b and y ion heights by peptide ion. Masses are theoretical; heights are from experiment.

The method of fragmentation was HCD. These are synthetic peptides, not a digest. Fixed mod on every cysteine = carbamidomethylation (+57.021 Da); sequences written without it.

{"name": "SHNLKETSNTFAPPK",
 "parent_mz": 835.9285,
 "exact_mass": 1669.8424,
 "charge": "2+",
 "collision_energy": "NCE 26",
 "mz": [225.098, 244.166, 339.141, 341.218, 412.255, 452.225, 580.320, 723.883, 962.494, 1091.537, 1219.632, 1330.639, 1446.759],
 "int": [31, 11, 23, 100, 13, 23, 5, 21, 16, 18, 18, 38, 6],
 "ion": ["b2+", "y2+", "b3+", "y3+", "y4+", "b4+", "b5+", "y13++", "y9+", "y10+", "y11+", "b12+", "y13+"]}

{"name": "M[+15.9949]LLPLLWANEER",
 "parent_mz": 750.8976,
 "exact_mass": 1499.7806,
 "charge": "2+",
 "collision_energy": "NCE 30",
 "mz": [175.119, 261.127, 304.162, 374.211, 471.264, 547.247, 564.296, 584.348, 618.284, 620.838, 804.363, 917.448, 1030.532, 1127.584, 1240.668],
 "int": [3, 35, 1, 46, 1, 3, 4, 1, 9, 1, 17, 11, 1, 100, 9],
 "ion": ["y1+", "b2+", "y2+", "b3+", "b4+", "y4+", "y9++", "b5+", "y5+", "y10++", "y6+", "y7+", "y8+", "y9+", "y10+"]}

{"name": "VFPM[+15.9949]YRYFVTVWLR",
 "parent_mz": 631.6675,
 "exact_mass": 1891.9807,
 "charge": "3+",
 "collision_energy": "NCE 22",
 "mz": [175.119, 247.144, 287.179, 288.203, 337.703, 344.197, 405.702, 474.282, 487.234, 491.232, 560.768, 573.351, 610.302, 620.353, 660.826, 674.398, 701.885, 773.467, 775.403, 803.400, 823.929, 897.463, 920.535, 973.460, 1083.599, 1120.528, 1219.597],
 "int": [1, 21, 1, 1, 1, 1, 1, 3, 2, 1, 2, 2, 2, 1, 1, 4, 1, 1, 2, 1, 100, 2, 1, 1, 1, 1, 1],
 "ion": ["y1+", "b2+", "y4++", "y2+", "y5++", "b3+", "b6++", "y3+", "b7++", "b4+", "b8++", "y4+", "b9++", "y9++", "b10++", "y5+", "y10++", "y6+", "y11++", "b12++", "y12++", "y13++", "y7+", "b7+", "y8+", "b8+", "b9+"]}

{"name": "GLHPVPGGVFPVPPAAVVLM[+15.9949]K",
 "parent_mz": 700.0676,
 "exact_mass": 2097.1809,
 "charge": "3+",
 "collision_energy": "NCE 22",
 "mz": [147.113, 171.113, 308.172, 407.732, 422.752, 471.278, 481.266, 504.293, 506.301, 529.793, 569.339, 579.327, 627.853, 642.873, 676.380, 715.389, 749.429, 814.457, 844.496, 941.549, 961.525, 1040.617, 1137.670, 1157.647],
 "int": [1, 1, 1, 3, 1, 100, 12, 1, 1, 28, 17, 18, 3, 7, 1, 1, 1, 18, 6, 39, 22, 2, 9, 20],
 "ion": ["y1+", "b2+", "b3+", "b9++", "y8++", "y9++", "b10++", "b5+", "y4+", "b11++", "y11++", "b12++", "b13++", "y12++", "b14++", "b8+", "y15++", "b9+", "y8+", "y9+", "b10+", "y10+", "y11+", "b12+"]}

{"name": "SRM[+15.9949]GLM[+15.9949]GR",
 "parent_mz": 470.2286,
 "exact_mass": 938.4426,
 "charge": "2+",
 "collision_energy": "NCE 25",
 "mz": [175.119, 244.140, 549.281, 696.317, 708.317, 765.338],
 "int": [37, 34, 29, 100, 32, 23],
 "ion": ["y1+", "b2+", "y5+", "y6+", "b6+", "b7+"]}

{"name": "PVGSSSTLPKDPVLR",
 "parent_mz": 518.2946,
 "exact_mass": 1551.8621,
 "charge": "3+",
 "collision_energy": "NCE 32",
 "mz": [175.119, 197.128, 242.666, 254.150, 288.203, 341.182, 412.753, 469.295, 484.324, 515.246, 535.280, 563.335, 599.351, 606.851, 616.294, 633.340, 650.367, 678.878, 727.446, 728.412, 824.499, 937.583],
 "int": [18, 32, 3, 6, 5, 13, 33, 6, 92, 11, 4, 7, 15, 9, 6, 5, 9, 100, 9, 49, 90, 4],
 "ion": ["y1+", "b2+", "y4++", "b3+", "y2+", "b4+", "y7++", "y8++", "y4+", "b6+", "b11++", "y10++", "y5+", "y11++", "b7+", "b13++", "y12++", "y13++", "y6+", "y14++", "y7+", "y8+"]}

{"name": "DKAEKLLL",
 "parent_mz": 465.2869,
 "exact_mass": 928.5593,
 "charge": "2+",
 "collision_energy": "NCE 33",
 "mz": [132.102, 244.129, 245.186, 286.656, 315.166, 343.198, 358.270, 399.740, 407.773, 444.209, 486.365, 572.304, 615.408, 685.388, 686.445, 798.472, 814.540],
 "int": [100, 77, 97, 2, 40, 47, 6, 84, 91, 39, 34, 39, 32, 83, 88, 30, 1],
 "ion": ["y1+", "b2+", "y2+", "b5++", "b3+", "b6++", "y3+", "b7++", "y7++", "b4+", "y4+", "b5+", "y5+", "b6+", "y6+", "b7+", "y7+"]}

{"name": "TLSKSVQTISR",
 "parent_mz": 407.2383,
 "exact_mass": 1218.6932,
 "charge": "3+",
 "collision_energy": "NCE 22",
 "mz": [175.119, 215.139, 262.151, 302.674, 372.716, 375.235, 459.772, 476.283, 503.288, 517.298, 559.830, 604.341, 616.366, 744.425, 790.442],
 "int": [4, 17, 6, 1, 1, 5, 4, 17, 100, 1, 15, 5, 1, 1, 13],
 "ion": ["y1+", "b2+", "y2+", "y5++", "b7++", "y3+", "y8++", "y4+", "y9++", "b5+", "y10++", "y5+", "b6+", "b7+", "y7+"]}

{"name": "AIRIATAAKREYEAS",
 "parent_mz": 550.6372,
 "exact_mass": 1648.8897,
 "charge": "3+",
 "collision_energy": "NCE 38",
 "mz": [106.050, 177.087, 185.128, 263.179, 313.703, 341.230, 349.221, 441.719, 454.314, 525.351, 526.838, 591.359, 626.398, 672.891, 697.436, 733.392, 737.412, 754.337, 768.473, 772.931, 882.432, 896.568, 953.469, 1024.506],
 "int": [51, 21, 8, 2, 3, 17, 1, 1, 8, 23, 11, 15, 22, 21, 22, 2, 100, 5, 10, 14, 4, 3, 4, 2],
 "ion": ["y1+", "y2+", "b2+", "b5++", "b6++", "b3+", "b7++", "y7++", "b4+", "b5+", "b10++", "b11++", "b6+", "b12++", "b7+", "y13++", "b13++", "y6+", "b8+", "b14++", "y7+", "b9+", "y8+", "y9+"]}

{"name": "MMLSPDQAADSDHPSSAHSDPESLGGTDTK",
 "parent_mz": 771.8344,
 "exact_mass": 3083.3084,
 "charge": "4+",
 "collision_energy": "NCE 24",
 "mz": [248.160, 263.088, 376.172, 463.204, 502.748, 578.278, 608.278, 672.307, 675.631, 694.283, 737.653, 761.332, 778.394, 804.018, 842.360, 843.384, 874.711, 903.722, 911.914, 941.416, 985.097, 1004.490, 1012.943, 1070.457, 1105.975, 1141.494, 1205.523, 1206.548, 1311.563],
 "int": [3, 24, 9, 8, 2, 1, 1, 1, 1, 3, 1, 1, 1, 3, 2, 4, 100, 65, 2, 49, 9, 8, 3, 3, 3, 4, 1, 1, 2],
 "ion": ["y2+", "b2+", "b3+", "b4+", "y10++", "y6+", "y18+++", "y13++", "y20+++", "b20+++", "y22+++", "y23+++", "y8+", "y24+++", "y25+++", "y17++", "y26+++", "y27+++", "y18++", "y28+++", "y29+++", "y10+", "y20++", "y21++", "y22++", "y23++", "y24++", "y12+", "y26++"]}